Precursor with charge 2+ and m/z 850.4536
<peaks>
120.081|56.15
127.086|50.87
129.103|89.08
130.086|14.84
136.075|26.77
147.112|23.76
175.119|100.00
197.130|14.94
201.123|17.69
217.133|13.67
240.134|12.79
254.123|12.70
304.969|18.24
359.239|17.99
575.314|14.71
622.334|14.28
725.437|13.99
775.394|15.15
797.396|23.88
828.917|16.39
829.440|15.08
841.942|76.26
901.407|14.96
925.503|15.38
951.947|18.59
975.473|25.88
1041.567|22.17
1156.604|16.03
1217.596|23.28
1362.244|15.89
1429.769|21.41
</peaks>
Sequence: NRVILEAEAESEAIR
Certainty: near certain, 99%
Alternatives: none close
Modified residues: none
Chemical formula: C71H122N22O26
Precursor mass error: +1.5 ppm
Share of listed intensity explained: 40%
Bond coverage: 7 of 14
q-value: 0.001
Organism: Dreissena polymorpha
Order taken from the database: N1-R2, V3-I4, L5-E6, A7-E8, A9-E10, S11-E12, A13-I14
Ion assignments: 175.119 -> y1, 254.123 -> b2-NH3, 359.239 -> y3, 575.314 -> y5, 725.437 -> b6, 775.394 -> y7, 841.942 -> prec-NH3++, 925.503 -> b8, 975.473 -> y9, 1217.596 -> y11, 1429.769 -> y13

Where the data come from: This one is from Dreissena polymorpha. Cleavage enzyme: trypsin. Data acquired on Q Exactive.